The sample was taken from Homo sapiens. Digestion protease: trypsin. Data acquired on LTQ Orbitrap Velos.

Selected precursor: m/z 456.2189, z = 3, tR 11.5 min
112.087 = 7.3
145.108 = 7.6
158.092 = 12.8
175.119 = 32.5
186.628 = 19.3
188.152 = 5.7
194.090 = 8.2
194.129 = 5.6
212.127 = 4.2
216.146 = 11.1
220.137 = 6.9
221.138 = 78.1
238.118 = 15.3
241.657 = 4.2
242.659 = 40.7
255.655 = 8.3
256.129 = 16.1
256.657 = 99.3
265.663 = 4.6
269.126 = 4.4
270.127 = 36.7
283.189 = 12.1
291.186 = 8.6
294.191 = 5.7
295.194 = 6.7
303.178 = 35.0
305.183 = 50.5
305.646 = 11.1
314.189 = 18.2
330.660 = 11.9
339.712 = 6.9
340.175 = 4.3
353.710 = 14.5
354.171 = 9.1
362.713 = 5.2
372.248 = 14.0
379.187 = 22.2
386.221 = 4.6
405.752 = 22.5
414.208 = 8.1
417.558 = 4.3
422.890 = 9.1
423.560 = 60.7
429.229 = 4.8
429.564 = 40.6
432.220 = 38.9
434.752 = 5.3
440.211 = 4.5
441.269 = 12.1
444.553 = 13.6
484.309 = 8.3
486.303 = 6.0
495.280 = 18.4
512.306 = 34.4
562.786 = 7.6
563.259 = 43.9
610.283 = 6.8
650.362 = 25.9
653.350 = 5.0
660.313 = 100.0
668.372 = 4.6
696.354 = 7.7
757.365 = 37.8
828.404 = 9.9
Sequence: [iTRAQ4plex]-ARS[Phospho]APPMEGAR
Estimated confidence: 99%
Formula: C50[13C]3H92N18[15N]O19PS; Calculated mass: 1365.6346 Da; Error: +0.2 ppm; Intensity explained: 69%; Taxon: Homo sapiens; Neutral mass: 1365.635 Da; Stretches of unproven order: G9-A10
Assigned peaks:
  112.087 imm(R-17)
  145.108 cleaved tag
  158.092 y1-17
  175.119 y1
  186.628 b2^2
  188.152 a1
  216.146 b1
  221.138 b3-98^2
  256.657 b4-98^2
  270.127 b3^2
  303.178 y3
  305.183 b5-98^2
  305.646 b4^2
  330.660 y6^2
  353.710 b6-98^2
  354.171 b5^2
  372.248 b2
  379.187 y7^2
  414.208 y4-18
  423.560 parent-98^3
  432.220 y4
  441.269 b3-98
  512.306 b4-98
  563.259 y5
  610.283 b4
  660.313 y6
  757.365 y7
  828.404 y8